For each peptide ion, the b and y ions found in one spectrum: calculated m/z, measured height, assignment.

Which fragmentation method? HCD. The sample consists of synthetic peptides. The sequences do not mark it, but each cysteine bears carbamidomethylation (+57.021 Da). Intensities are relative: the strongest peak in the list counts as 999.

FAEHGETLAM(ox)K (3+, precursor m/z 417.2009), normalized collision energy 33
147.113 939 y1
219.113 204 b2
243.111 202 b4 2+
294.148 828 y2
365.185 999 y3
383.194 75 y7 2+
451.724 995 y8 2+
478.269 273 y4
485.214 120 b4
542.236 94 b5
551.763 315 y10 2+
579.317 199 y5
671.278 240 b6
708.360 78 y6
765.381 692 y7
772.326 196 b7
885.410 57 b8
902.440 114 y8

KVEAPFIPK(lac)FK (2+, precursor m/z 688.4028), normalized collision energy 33
147.113 90 y1
228.171 64 b2
294.181 70 y2
357.213 58 b3
428.250 107 b4
474.781 48 y7 2+
494.297 50 y3
591.350 999 y4
672.372 20 b6
704.434 74 y5
785.456 89 b7
851.503 46 y6
948.555 484 y7
1019.592 131 y8
1082.625 16 b9
1148.635 191 y9
1247.703 88 y10

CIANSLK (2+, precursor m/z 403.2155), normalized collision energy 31
147.113 225 y1
260.197 53 y2
266.658 8 y5 2+
274.122 133 b2
323.200 26 y6 2+
345.159 26 b3
347.229 94 y3
459.202 11 b4
461.272 128 y4
532.309 999 y5
546.234 28 b5
645.393 147 y6
659.318 3 b6

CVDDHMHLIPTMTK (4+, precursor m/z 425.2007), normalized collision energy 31
147.113 290 y1
248.160 327 y2
260.106 76 b2
289.154 515 y5 2+
314.113 48 b5 2+
375.133 20 b3
379.201 412 y3
379.633 9 b6 2+
402.238 8 y7 2+
448.163 955 b7 2+
480.249 344 y4
484.214 22 b12 3+
504.705 418 b8 2+
561.247 60 b9 2+
577.301 999 y5
627.219 63 b5
690.385 10 y6
758.260 114 b6
895.319 316 b7
1008.403 37 b8

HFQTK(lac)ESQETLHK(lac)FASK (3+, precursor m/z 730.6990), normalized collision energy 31
147.113 697 y1
234.145 488 y2
285.135 858 b2
305.182 999 y3
422.203 201 b6 2+
451.758 117 y7 2+
452.250 216 y4
465.719 105 b7 2+
502.282 173 y8 2+
514.241 374 b4
594.270 332 b9 2+
630.833 58 y10 2+
652.366 456 y5
738.870 75 y12 2+
769.865 177 b12 2+
789.425 452 y6
838.928 153 y13 2+
843.400 152 b6
869.923 14 b13 2+
889.452 124 y14 2+
902.509 291 y7
930.432 53 b7
943.458 109 b14 2+
978.976 164 b15 2+
1003.557 310 y8
1027.016 40 y16 2+
1058.490 184 b8
1132.600 375 y9
1187.533 70 b9
1347.690 146 y11
1401.664 23 b11
1476.733 43 y12

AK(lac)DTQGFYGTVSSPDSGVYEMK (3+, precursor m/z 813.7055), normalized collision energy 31
147.113 647 y1
272.160 633 b2
278.153 252 y2
387.187 291 b3
407.194 148 y7 2+
407.196 148 y3
410.695 77 b7 2+
488.235 126 b4
492.227 60 b8 2+
513.234 583 y9 2+
520.738 74 b9 2+
570.259 385 y4
571.262 192 b10 2+
669.328 137 y5
673.315 242 b6
810.367 20 y15 2+
820.384 623 b7
928.408 163 y8
983.447 171 b8
1025.461 999 y9
1040.468 54 b9
1112.493 481 y10
1147.002 22 b21 2+
1199.525 746 y11
1240.584 26 b11
1327.616 46 b12
1399.641 47 y13
1770.782 40 b17

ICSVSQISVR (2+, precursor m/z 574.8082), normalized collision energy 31
175.119 602 y1
274.122 371 b2
274.187 92 y2
361.154 86 b3
361.219 247 y3
474.303 227 y4
518.266 73 y9 2+
602.362 76 y5
675.313 29 b6
689.394 671 y6
788.397 50 b7
788.462 261 y7
875.495 999 y8
1035.525 177 y9

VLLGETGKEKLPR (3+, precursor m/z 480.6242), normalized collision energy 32
175.119 214 y1
213.160 332 b2
272.172 99 y2
321.700 7 y5 2+
326.244 21 b3
383.265 5 b4
385.256 21 y3
414.259 18 y7 2+
464.782 143 y8 2+
513.351 45 y4
529.304 45 y9 2+
557.814 383 y10 2+
613.356 3 b6
614.356 999 y11 2+
633.377 12 b12 2+
642.393 74 y5
670.898 218 y12 2+
770.488 16 y6
827.510 15 y7
928.557 53 y8
1114.621 10 y10

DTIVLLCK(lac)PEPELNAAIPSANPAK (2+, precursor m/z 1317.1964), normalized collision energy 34
147.113 117 y1
218.150 57 y2
315.203 280 y3
330.166 389 b3
429.234 471 b4
542.318 171 b5
655.403 112 b6
684.367 999 y7
797.452 144 y8
868.489 69 y9
1112.602 60 b9
1392.748 135 y14
1618.844 271 y16

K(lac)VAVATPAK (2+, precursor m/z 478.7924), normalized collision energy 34
147.113 151 y1
218.150 82 y2
300.192 198 b2
315.203 999 y3
321.695 3 b6 2+
371.229 236 b3
416.250 169 y4
470.297 39 b4
487.287 151 y5
541.334 14 b5
586.356 154 y6
657.393 906 y7
756.461 177 y8

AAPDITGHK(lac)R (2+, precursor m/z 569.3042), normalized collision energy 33
143.081 46 b2
175.119 186 y1
240.134 52 b3
335.685 22 y5 2+
375.235 35 y2
392.227 46 y6 2+
449.741 52 y7 2+
498.267 623 y8 2+
533.786 35 y9 2+
569.293 999 b6
670.363 336 y5
783.447 138 y6
898.474 180 y7
995.527 168 y8

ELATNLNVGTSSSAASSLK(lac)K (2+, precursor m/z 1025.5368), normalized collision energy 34
147.113 105 y1
243.134 230 b2
314.171 101 b3
347.229 341 y2
415.219 63 b4
460.313 127 y3
547.345 178 y4
634.377 249 y5
642.346 54 b6
705.414 182 y6
776.451 116 y7
855.457 82 b8
863.483 179 y8
950.515 139 y9
1037.547 310 y10
1138.595 195 y11
1195.616 999 y12
1294.685 307 y13
1408.728 349 y14
1521.812 83 y15

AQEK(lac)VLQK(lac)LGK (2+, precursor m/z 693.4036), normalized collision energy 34
147.113 166 y1
200.103 748 b2
204.134 517 y2
317.218 387 y3
329.146 246 b3
517.334 534 y4
529.262 222 b4
529.334 29 y8 2+
593.856 15 y9 2+
645.393 376 y5
758.477 999 y6
857.545 764 y7
869.473 19 b7
1057.662 404 y8
1069.589 28 b8
1186.704 576 y9